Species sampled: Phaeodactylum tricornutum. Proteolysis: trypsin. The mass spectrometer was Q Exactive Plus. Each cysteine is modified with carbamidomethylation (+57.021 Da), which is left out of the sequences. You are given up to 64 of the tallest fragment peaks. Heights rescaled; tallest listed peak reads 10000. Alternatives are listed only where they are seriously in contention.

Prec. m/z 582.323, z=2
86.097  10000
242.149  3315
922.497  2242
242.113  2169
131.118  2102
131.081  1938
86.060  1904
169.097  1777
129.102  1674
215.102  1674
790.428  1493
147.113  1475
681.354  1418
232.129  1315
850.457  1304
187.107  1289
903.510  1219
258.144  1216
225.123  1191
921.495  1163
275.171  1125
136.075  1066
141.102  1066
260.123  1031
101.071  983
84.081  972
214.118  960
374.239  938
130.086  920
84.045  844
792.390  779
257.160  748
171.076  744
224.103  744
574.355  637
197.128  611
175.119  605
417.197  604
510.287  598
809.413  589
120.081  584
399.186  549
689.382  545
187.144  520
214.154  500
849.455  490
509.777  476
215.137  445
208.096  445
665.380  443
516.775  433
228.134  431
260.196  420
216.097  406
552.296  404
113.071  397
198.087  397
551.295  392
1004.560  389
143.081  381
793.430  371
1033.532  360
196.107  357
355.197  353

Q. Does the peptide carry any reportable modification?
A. No, nothing to report.

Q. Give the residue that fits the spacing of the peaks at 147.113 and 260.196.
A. Delta = 113.083; match: leucine or isoleucine (L/I) (residue mass 113.084).

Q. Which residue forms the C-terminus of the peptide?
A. Lysine (K).

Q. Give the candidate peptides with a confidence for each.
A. IQLQGNSYLK (very strong, 99%)

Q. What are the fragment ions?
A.
84.045	Imm-Q-NH3
84.081	Imm-K-NH3
86.097	Imm-L/I
101.071	Imm-Q
129.102	y1-H2O
130.086	y1-NH3
136.075	Imm-Y
147.113	y1
214.154	a2
225.123	b2-NH3
242.149	b2
260.196	y2
510.287	y4
516.775	y9-H2O 2+
681.354	y6
792.390	y7-NH3
809.413	y7
922.497	y8
1033.532	y9-NH3

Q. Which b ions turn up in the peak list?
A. b2.

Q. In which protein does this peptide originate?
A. peptidylprolyl isomerase (PTTT1_LOCUS21879, A0A8J9T5A8), residues 120 to 129.